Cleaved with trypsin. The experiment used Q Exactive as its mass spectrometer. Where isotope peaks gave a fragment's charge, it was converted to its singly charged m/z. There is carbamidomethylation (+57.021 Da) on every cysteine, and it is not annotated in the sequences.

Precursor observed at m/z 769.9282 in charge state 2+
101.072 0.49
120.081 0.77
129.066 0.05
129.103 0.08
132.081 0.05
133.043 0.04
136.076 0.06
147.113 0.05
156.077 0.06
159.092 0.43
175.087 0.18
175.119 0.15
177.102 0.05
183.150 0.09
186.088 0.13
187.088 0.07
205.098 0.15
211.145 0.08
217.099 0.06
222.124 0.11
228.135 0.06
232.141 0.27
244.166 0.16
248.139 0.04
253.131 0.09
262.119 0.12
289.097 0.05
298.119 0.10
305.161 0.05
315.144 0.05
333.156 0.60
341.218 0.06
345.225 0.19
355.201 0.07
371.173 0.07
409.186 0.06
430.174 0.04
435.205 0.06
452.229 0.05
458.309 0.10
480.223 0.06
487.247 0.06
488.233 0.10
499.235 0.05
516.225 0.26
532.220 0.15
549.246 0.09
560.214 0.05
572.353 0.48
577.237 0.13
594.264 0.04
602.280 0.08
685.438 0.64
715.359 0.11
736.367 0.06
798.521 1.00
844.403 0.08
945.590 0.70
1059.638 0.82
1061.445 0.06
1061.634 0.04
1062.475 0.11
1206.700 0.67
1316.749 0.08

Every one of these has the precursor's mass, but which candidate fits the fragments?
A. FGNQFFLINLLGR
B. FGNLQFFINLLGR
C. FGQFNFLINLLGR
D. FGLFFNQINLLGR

Option C, FGQFNFLINLLGR.

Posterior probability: 0.99
Assigned peaks:
mz,ion
101.072,immonium Q
120.081,immonium F
175.119,y1
177.102,a2
186.088,internal-GQ
187.088,b2-H2O
205.098,b2
228.135,internal-IN
232.141,y2
262.119,internal-FN
305.161,a3
315.144,b3-H2O
333.156,b3
341.218,internal-LIN
345.225,y3
409.186,internal-FNF
452.229,a4
458.309,y4
480.223,b4
572.353,y5
577.237,b5-NH3
594.264,b5
685.438,y6
798.521,y7
945.590,y8
1059.638,y9
1206.700,y10